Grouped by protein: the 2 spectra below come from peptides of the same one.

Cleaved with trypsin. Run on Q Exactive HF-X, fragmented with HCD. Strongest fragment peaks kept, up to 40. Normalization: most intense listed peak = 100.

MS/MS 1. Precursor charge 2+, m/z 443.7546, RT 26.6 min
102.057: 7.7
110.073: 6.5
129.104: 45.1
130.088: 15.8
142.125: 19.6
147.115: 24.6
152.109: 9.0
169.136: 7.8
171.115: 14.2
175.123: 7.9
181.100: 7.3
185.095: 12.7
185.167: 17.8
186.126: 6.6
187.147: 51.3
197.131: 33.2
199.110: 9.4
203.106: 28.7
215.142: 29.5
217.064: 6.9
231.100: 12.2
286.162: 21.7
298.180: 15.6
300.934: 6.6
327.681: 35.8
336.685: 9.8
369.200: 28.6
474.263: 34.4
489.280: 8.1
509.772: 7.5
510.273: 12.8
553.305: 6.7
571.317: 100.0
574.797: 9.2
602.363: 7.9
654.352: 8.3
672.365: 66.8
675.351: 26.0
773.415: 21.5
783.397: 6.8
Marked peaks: 571.32 [y5] | 672.37 [y6] | 187.15 [a2] | 129.10 [y1-18] | 327.68 [y6-18(2+)] | 474.26 [y4] | 197.13 [b2-18] | 215.14 [b2] | 203.11 [TT internal] | 147.12 [y1] | 286.16 [y5(2+)] | 773.42 [y7] | 130.09 [y1-17] | 298.18 [b3-18] | 171.12 [TP-28 internal] | 185.10 [TT-18 internal] | 231.10 [TE internal] | 336.69 [y6(2+)] | 199.11 [TP internal] | 654.35 [y6-18] | 102.06 [E immonium] | 181.10 [TP-18 internal] | 553.31 [y5-18]
ID: LTTPPTEK
ID confidence: confident

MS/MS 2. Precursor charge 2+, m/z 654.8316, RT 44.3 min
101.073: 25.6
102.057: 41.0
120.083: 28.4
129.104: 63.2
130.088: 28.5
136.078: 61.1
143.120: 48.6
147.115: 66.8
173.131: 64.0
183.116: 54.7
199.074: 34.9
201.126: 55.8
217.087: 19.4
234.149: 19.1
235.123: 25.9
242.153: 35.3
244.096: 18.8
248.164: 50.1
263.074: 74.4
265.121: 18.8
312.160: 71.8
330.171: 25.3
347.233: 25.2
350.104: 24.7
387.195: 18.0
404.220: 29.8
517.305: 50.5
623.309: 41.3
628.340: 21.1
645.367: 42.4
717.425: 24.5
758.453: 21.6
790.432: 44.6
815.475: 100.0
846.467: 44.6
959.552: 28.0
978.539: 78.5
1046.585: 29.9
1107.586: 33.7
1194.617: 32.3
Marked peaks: 263.07 [b2] | 147.12 [y1] | 129.10 [y1-18] | 248.16 [y2] | 846.47 [y7] | 102.06 [E immonium] | 199.07 [b2-64] | 1046.59 [y9] | 130.09 [y1-17] | 959.55 [y8] | 101.07 [Q immonium] | 347.23 [y3] | 350.10 [b3] | 717.43 [y6]
ID: M[Oxidation]DSLEQELVTK
ID confidence: confident
Likely also present: LSEYGLQLQEK (2+), giving 201.13 [b2] | 330.17 [b3] | 404.22 [y3] | 517.31 [y4] | 645.37 [y5] | 758.45 [y6] | 815.48 [y7] | 978.54 [y8] | 1107.59 [y9] | 1194.62 [y10]

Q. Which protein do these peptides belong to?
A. Lipopolysaccharide assembly protein A domain-containing protein (CKN69_07545, A0A7Z8CY34, Carnobacterium divergens).

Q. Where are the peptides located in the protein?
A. MDSLEQELVTK (114-124), LTTPPTEK (125-132).

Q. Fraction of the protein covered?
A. The coverage comes to 19 of 134 residues, or 14%.